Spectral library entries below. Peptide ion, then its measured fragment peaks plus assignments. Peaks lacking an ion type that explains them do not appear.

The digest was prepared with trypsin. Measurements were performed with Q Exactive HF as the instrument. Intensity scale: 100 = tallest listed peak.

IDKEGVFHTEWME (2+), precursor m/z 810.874
1342.627(21)(b11) 1246.518(11)(y10-H2O) 1156.545(34)(b10) 1139.549(10)(b10-NH3)
1135.480(19)(y9) 1117.481(16)(y9-H2O) 979.383(20)(y7) 926.472(17)(b8)
832.331(40)(y6) 737.348(46)(b12^2+) 671.821(30)(b11^2+) 663.318(13)(b11-NH3^2+)
642.340(15)(b6) 578.782(26)(b10^2+) 570.271(20)(b10-NH3^2+) 569.780(10)(b10-H2O^2+)
514.261(10)(b9^2+) 486.253(49)(b4) 468.246(11)(b4-H2O) 465.175(10)(y3)
417.174(13)(internal-TEW) 373.170(10)(internal-DKE) 279.101(54)(y2) 229.118(20)(b2)
201.123(18)(a2) 159.091(100)(imm(W)) 148.060(45)(y1) 120.081(43)(imm(F))
110.071(39)(imm(H)) 104.053(38)(imm(M))
Chance of being right: 99%

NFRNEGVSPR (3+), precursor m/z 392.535
718.329(8)(b6) 531.278(15)(y9^2+) 458.268(11)(y4) 457.742(6)(y8^2+)
359.203(41)(y3) 342.178(4)(y3-NH3) 272.171(17)(y2) 255.146(7)(y2-NH3)
175.119(100)(y1) 158.092(18)(y1-NH3) 157.108(6)(y1-H2O) 120.080(29)(imm(F))
112.087(14)(imm(R-NH3)) 102.055(15)(imm(E))
Chance of being right: 98%

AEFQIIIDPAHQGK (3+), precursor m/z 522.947
978.532(11)(y9) 865.449(21)(y8) 752.367(22)(y7) 637.339(65)(y6)
540.284(6)(y5) 476.210(6)(b4) 469.249(16)(y4) 434.213(9)(internal-PAHQ)
433.225(8)(y8^2+) 389.218(15)(internal-FQI) 342.201(8)(internal-IID) 332.192(8)(y3)
319.173(24)(y6^2+) 204.133(9)(y2) 201.085(32)(b2) 173.091(45)(a2)
147.112(22)(y1) 130.086(12)(y1-NH3) 129.102(30)(y1-H2O) 120.080(100)(imm(F))
110.071(16)(imm(H)) 102.055(18)(imm(E)) 101.071(10)(imm(Q))
Chance of being right: 99%

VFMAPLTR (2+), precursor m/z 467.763
835.447(6)(y7) 688.380(32)(y6) 557.341(15)(y5) 486.308(13)(y4)
449.223(4)(b4) 276.170(11)(y2) 259.141(4)(y2-NH3) 247.144(11)(b2)
243.656(3)(y4^2+) 219.148(23)(a2) 175.119(14)(y1) 158.092(3)(y1-NH3)
120.080(100)(imm(F)) 112.087(2)(imm(R-NH3)) 104.053(31)(imm(M))
Chance of being right: 99%